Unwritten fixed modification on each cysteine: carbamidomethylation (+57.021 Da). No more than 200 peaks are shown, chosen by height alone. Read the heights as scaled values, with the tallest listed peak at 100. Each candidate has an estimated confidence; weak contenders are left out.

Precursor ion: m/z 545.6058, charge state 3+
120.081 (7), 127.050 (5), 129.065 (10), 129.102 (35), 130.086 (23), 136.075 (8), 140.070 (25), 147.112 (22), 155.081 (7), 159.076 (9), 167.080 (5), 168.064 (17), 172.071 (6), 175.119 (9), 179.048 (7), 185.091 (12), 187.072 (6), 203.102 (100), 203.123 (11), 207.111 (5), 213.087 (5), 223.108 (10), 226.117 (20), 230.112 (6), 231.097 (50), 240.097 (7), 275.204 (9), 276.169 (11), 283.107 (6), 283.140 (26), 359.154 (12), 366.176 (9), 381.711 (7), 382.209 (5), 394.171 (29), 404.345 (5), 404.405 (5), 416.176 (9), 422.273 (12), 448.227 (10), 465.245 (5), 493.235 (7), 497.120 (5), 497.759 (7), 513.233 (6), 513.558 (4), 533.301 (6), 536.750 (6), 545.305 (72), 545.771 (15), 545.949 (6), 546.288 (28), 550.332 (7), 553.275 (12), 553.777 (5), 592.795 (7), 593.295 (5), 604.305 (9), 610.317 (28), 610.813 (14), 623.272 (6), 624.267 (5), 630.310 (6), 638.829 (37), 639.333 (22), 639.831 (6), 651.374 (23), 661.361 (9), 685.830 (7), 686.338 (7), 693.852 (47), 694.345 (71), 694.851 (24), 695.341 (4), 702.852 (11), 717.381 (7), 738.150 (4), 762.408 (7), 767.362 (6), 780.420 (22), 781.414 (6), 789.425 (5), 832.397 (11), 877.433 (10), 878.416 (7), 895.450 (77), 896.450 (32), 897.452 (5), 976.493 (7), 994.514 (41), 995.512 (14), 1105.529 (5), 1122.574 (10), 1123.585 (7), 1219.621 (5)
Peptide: TEQGPQVDETQFKK - 99%
Theoretical neutral mass: 1633.7948 Da | Intensity explained: 67% | Cleavages seen: 12 of 13 | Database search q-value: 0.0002 | Stretches of unproven order: T1-E2
Identified fragments: F immonium 120.081, y1-H2O+ 129.102, y1-NH3+ 130.086, y1+ 147.112, internal GP 155.081, a2+ 203.102, b2-H2O+ 213.087, internal PQ 226.117, internal TQ 230.112, b2+ 231.097, y2+ 275.204, internal FK 276.169, internal QGP 283.140, b3+ 359.154, y6-H2O++ 381.711, internal GPQV 382.209, b4+ 416.176, y3+ 422.273, y7++ 448.227, y8++ 497.759, b5+ 513.233, y4-NH3+ 533.301, y4+ 550.332, y9-NH3++ 553.275, y9-NH3++ iso1 553.777, y10++ 610.317, b6-H2O+ 623.272, b6-NH3+ 624.267, y11-NH3++ 630.310, y11++ 638.829, y11++ iso1 639.333, y11++ iso2 639.831, y5+ 651.374, y12-H2O++ 693.852, y12-NH3++ 694.345, y12-NH3++ iso1 694.851, y12++ 702.852, y6-H2O+ 762.408, y6+ 780.420, y7-H2O+ 877.433, y7-NH3+ 878.416, y7+ 895.450, y7+ iso1 896.450, y7+ iso2 897.452, y8-H2O+ 976.493, y8+ 994.514, y8+ iso1 995.512, y9+ 1122.574, y9+ iso1 1123.585, y10+ 1219.621

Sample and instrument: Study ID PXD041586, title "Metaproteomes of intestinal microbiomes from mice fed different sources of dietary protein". Protein digestion was performed with trypsin. Instrument: Q Exactive HF, HCD.